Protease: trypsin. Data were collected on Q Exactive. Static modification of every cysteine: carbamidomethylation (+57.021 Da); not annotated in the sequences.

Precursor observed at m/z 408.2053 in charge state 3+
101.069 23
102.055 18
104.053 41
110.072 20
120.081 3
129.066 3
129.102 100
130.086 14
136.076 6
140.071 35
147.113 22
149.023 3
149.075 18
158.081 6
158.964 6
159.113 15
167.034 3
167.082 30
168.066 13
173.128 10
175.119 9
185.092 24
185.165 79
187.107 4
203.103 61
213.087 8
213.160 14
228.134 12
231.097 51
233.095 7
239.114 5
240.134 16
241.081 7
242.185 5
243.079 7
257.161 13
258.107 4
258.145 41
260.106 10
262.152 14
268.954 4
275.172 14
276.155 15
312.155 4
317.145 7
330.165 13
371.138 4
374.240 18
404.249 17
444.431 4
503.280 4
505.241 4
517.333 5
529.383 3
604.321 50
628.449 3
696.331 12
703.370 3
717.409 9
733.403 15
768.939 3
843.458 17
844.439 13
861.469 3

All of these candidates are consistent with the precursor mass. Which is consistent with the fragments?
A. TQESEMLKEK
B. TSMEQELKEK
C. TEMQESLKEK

TEMQESLKEK (C).

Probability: 0.99
Annotated peaks:
- 129.10: y1-H2O
- 203.10: a2
- 231.10: b2
- 104.05: immonium M
- 258.15: y2-H2O
- 147.11: y1
- 102.06: immonium E
- 404.25: y3
- 843.46: y7-H2O
- 733.40: y6
- 276.16: y2
- 130.09: y1-NH3
- 330.17: int ESL
- 844.44: y7-NH3
- 213.09: b2-H2O
- 517.33: y4
- 312.16: int ESL-H2O
- 861.47: y7